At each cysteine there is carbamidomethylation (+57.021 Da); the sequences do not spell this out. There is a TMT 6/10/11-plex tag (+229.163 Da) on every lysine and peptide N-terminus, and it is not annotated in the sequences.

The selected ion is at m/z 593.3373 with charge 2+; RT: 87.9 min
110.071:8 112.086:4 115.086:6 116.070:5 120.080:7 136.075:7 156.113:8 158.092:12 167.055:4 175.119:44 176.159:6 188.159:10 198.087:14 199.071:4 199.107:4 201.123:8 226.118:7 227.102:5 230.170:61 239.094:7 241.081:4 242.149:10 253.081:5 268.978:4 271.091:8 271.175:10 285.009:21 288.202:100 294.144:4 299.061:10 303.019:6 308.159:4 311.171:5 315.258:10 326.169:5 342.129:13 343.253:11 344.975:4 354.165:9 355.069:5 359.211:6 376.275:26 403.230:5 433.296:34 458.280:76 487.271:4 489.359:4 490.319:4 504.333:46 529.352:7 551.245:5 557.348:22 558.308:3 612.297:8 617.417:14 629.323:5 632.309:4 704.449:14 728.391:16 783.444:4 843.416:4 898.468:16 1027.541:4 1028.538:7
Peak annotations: 288.202 = y2; 458.280 = b2; 230.170 = tag ion; 175.119 = y1; 557.348 = b3; 728.391 = y6; 898.468 = b6; 342.129 = internal PED; 158.092 = y1-NH3; 343.253 = b1; 271.175 = y2-NH3; 315.258 = a1; 612.297 = y5-NH3; 529.352 = a3; 227.102 = internal PE; 403.230 = y3; 326.169 = internal VPE; 629.323 = y5; 783.444 = b5; 112.086 = imm R-NH3; 843.416 = y7; 308.159 = internal VPE-H2O; 199.107 = internal PE-CO
Possible peptides:
1. LDVPEDLR (firm, 99%)
PTMs: only the fixed ones
Mass error: -0.3 ppm
Cleavages seen: 6 of 7

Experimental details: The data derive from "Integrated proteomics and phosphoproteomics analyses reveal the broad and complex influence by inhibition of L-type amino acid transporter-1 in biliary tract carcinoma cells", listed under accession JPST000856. The sample was sourced from Homo sapiens. Four biliary tract cancer cell lines were treated with the LAT1-specific inhibitor JPH203 to examine changes in protein expression and phosphorylation signalling. Treated and control samples of each cell line were labelled with tandem mass tags and analysed as whole proteome and as IMAC-enriched phosphoproteome, each labelled set split into several fractions. Proteins were cut into peptides with trypsin. Instrument for these spectra: Q Exactive.